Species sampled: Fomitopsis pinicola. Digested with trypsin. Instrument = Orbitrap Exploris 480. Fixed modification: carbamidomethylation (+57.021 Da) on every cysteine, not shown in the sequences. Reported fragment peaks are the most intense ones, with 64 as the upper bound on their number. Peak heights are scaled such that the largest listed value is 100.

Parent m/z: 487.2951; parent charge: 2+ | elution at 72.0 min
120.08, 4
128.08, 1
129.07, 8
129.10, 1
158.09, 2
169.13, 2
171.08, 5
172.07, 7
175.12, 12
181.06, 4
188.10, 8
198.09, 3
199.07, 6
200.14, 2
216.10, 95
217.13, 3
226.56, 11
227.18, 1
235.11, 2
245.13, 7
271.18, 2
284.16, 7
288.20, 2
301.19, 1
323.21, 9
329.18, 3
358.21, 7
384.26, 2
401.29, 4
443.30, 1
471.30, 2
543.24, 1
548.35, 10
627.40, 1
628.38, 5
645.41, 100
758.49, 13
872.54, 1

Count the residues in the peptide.
Residues: 8.

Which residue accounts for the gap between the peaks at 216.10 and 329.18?
The separation is 113.08, consistent with leucine or isoleucine (L/I) at residue mass 113.08.

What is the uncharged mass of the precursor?
A neutral mass of 972.576 Da follows from (m/z − 1.00728) × 2.

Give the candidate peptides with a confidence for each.
TNIPFLLR, 99%

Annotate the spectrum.
645.41	y5+
216.10	b2+
758.49	y6+
175.12	y1+
548.35	y4+
323.21	y5++
188.10	a2+
358.21	int(IPF)
245.13	int(PF)
199.07	b2-NH3+
628.38	y5-NH3+
120.08	imm F
401.29	y3+
329.18	b3+
198.09	b2-H2O+
217.13	int(PF-CO)
384.26	y3-NH3+
471.30	int(IPFL)
271.18	y2-NH3+
158.09	y1-NH3+
288.20	y2+
227.18	int(LL)
301.19	a3+
872.54	y7+

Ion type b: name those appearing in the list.
b2 and b3.

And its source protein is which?
Pyruvate carboxylase (DAEQUDRAFT_667128, A0A165RH94, Daedalea quercina), residues 468 to 475 (other genes whose proteins hold it: 1).

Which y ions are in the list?
y1, y2, y3, y4, y5, y6 and y7.